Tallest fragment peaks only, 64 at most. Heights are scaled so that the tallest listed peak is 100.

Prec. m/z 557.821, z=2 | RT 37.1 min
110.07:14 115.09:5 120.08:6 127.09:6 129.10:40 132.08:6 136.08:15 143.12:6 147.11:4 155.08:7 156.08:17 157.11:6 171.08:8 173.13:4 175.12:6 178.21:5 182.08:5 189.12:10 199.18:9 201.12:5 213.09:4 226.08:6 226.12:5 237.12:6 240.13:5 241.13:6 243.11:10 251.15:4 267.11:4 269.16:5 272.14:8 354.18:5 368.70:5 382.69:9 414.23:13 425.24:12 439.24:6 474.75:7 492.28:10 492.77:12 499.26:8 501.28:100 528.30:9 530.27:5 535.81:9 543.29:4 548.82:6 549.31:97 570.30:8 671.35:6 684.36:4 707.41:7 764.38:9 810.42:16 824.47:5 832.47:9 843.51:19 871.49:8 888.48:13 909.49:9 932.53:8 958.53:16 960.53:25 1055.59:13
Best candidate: RDVQATRVGL
How sure: confident, 99%
Molecular formula: C46H83N17O15; Calculated monoisotopic mass: 1113.6255 Da
Peaks accounted for: 189.12 y2 | 272.14 b2 | 354.18 b3-NH3 | 414.23 b7^2 | 492.28 b9^2 | 499.26 b4 | 548.82 precursor-H2O^2 | 549.31 precursor-NH3^2 | 570.30 b5 | 671.35 b6 | 810.42 b7-NH3 | 843.51 y8 | 909.49 b8-NH3 | 958.53 y9

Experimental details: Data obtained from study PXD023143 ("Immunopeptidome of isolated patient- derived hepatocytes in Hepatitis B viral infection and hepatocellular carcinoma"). The sample derives from Homo sapiens. Conditions of this sample: extract: HLA-I bound peptides (immunoprecipitation). The experiment did not involve protease digestion of the sample. Mass spectrometer: Orbitrap Fusion Lumos. Fragmentation method: HCD.